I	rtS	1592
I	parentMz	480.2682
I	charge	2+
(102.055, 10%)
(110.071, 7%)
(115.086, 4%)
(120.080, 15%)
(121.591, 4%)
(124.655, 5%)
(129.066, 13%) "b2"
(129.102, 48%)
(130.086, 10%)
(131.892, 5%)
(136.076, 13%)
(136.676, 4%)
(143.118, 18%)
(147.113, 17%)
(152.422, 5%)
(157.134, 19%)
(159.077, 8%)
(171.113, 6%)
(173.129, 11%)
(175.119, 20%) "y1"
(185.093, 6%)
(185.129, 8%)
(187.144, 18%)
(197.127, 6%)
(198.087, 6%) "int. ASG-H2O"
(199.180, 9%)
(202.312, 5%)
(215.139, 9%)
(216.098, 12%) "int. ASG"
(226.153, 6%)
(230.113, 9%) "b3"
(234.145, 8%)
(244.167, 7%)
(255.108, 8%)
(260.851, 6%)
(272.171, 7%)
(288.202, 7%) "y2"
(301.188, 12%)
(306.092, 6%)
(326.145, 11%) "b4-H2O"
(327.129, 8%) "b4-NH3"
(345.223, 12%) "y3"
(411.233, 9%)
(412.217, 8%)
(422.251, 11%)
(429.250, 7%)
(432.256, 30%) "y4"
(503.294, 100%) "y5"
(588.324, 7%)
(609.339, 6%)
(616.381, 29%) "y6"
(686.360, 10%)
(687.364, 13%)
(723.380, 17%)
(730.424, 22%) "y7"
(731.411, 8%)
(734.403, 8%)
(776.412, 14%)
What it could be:
1. AGTNIASGLR 0.99
Mass error: +2.3 ppm; Share of listed intensity explained: 39%; Backbone bonds with an ion: 8 of 9; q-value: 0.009; Precursor neutral mass: 958.522 Da; Stretches of unproven order: A1-G2

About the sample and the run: Recorded for this sample: organism: Pseudodiploria strigosa; material: coral nubbin (tissue with skeleton). Peptides were produced with trypsin as the protease. Measured on Orbitrap Fusion Lumos.